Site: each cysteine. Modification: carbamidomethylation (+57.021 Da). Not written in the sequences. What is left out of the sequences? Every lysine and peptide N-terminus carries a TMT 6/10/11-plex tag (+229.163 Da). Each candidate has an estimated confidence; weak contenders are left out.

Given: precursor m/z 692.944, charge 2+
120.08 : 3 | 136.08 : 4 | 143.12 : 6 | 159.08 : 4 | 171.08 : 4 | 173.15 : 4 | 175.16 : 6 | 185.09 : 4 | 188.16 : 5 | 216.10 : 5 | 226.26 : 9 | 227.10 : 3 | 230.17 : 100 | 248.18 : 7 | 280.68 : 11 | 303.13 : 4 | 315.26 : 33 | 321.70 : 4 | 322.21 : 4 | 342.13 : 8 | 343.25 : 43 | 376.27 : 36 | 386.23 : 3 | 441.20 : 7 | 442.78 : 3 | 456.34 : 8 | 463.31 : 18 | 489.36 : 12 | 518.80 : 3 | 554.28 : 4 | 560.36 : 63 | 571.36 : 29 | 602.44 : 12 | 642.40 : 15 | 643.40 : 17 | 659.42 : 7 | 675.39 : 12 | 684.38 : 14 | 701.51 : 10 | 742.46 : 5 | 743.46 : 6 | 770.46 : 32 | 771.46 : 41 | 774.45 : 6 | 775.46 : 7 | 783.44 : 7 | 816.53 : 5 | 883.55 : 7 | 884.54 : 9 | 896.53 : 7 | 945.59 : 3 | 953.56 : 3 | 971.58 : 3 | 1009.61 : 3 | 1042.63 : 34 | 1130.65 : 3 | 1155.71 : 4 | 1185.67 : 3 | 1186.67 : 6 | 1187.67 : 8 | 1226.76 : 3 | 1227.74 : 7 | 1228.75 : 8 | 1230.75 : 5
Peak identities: 230.17 [intact tag], 343.25 [b1], 376.27 [y1], 1042.63 [y7], 315.26 [a1], 684.38 [b4], 602.44 [y3], 489.36 [y2], 701.51 [y4], 342.13 [int. PED], 441.20 [int. PEDV], 896.53 [b6], 783.44 [b5], 816.53 [y5], 554.28 [int. PEDVL], 1009.61 [b7]
Candidate sequences:
1. LPEDVLLK: confident, 99%
Modifications: only the fixed ones
Chemical formula: C59[13C]8H115N11[15N]2O17
Calculated mass: 1383.8743 Da
Share of listed intensity explained: 44%
Protein: Geranylgeranyl transferase type-2 subunit alpha (RABGGTA, Q92696)
Organism: Homo sapiens
Residues whose order the peaks leave open: P2-E3

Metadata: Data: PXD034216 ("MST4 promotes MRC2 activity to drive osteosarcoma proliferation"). Sample: Homo sapiens. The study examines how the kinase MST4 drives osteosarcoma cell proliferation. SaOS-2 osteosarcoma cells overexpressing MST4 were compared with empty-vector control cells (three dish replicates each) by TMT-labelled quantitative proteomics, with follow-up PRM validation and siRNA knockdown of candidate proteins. The sample: strain: SaOS-2; material: osteosarcoma cells; tmt mix: MST4 overexpression and empty vector control, three replicates each. The enzyme used for digestion was trypsin. Note that the data were acquired on Orbitrap Fusion with HCD fragmentation.